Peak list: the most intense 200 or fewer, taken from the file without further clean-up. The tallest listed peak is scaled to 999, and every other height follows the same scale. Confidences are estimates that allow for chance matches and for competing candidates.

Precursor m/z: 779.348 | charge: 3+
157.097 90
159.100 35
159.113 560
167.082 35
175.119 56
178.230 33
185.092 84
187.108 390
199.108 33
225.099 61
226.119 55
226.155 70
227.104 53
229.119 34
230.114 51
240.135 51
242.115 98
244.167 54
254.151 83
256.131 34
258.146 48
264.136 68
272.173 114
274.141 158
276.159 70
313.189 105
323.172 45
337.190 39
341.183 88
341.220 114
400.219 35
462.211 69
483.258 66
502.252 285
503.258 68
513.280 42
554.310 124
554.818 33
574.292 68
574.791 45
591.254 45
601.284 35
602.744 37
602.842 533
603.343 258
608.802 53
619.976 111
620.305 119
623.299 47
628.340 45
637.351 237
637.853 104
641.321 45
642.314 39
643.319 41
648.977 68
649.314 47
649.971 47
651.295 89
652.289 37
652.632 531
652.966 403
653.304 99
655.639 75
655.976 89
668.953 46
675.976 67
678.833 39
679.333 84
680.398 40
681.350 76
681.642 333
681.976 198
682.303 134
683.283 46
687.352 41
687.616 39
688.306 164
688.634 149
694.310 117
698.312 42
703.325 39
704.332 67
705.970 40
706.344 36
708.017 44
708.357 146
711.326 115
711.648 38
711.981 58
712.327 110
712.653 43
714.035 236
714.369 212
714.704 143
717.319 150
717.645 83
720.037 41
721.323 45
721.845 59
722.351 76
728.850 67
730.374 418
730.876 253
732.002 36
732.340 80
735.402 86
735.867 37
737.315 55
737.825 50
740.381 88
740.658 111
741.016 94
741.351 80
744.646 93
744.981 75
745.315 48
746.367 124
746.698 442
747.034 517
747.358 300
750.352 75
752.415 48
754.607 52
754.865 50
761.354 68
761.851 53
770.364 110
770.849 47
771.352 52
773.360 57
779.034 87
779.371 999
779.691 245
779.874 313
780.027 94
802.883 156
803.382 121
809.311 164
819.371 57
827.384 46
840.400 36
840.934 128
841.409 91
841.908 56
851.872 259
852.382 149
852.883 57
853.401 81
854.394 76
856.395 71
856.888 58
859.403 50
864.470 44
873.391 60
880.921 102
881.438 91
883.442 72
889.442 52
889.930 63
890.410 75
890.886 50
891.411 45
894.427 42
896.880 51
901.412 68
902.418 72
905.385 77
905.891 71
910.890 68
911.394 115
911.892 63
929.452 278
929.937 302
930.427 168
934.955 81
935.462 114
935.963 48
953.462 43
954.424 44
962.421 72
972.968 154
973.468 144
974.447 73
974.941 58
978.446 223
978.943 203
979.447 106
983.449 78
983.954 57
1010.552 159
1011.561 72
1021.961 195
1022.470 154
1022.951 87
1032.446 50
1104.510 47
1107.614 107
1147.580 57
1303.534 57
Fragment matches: none
Sequence: unassigned

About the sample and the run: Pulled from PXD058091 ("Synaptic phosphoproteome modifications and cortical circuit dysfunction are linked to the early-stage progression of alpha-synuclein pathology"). Organism: Mus musculus. The sample: strain: C57; material: sensorimotor cortex homogenate; treatment: alpha-synuclein preformed fibrils; time: 3 months post-injection; extract: phosphopeptide enrichment (PolyMAC). Protease for the digest: trypsin. Instrument and fragmentation method: Orbitrap Fusion Lumos, HCD.